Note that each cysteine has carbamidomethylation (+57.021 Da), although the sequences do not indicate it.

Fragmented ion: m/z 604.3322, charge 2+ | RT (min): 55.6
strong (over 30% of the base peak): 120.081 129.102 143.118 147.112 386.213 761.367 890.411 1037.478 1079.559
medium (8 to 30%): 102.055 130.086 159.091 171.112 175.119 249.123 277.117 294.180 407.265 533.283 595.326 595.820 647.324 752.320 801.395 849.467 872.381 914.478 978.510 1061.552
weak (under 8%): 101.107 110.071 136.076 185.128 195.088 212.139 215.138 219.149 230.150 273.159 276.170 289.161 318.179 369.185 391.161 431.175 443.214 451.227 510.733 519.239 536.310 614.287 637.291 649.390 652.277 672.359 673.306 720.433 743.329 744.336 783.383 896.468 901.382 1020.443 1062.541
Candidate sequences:
* KTEEAIEIFK (99%)
Molecular formula: C55H90N12O18
Calculated mass: 1206.6496 Da
Intensity explained: 51%
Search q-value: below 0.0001
Precursor neutral mass: 1206.650 Da
Peak annotations: y1 (147.112), y2 (294.180), y3 (407.265), y4 (536.310), y5 (649.390), y6 (720.433), y7 (849.467), y8 (978.510), y9 (1079.559), b2 (230.150), b6 (672.359), b7 (801.395), b8 (914.478), b9 (1061.552), y1-H2O (129.102), y1-NH3 (130.086), y2-H2O (276.170), y9-NH3 (1062.541), b2-H2O (212.139), b7-H2O (783.383), b8-H2O (896.468), a1 (101.107), precursor-H2O^2+ (595.326), precursor-NH3^2+ (595.820), internal TEEA (431.175), internal EEAI (443.214), immonium E (102.055), immonium F (120.081)
Probably co-isolated: AVFENNFPNR [z=2] - b2 (171.112), y1 (175.119), y2 (289.161), b3 (318.179), y3 (386.213), y4 (533.283), y5 (647.324), y6 (761.367), y7 (890.411), y8 (1037.478)

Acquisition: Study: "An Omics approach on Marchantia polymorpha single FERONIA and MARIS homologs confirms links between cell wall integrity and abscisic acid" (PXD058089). Species: Marchantia polymorpha. Sample conditions: run type: fraction series; material: thallus with rhizoids; pooled conditions: Tak-1, Tak-2, Mpfer-1, Mpmri-1; extract: strong cation exchange fractionation; fraction: SCX fraction 8. Enzyme: trypsin. The spectra come from Q Exactive Plus, and fragmentation was by HCD.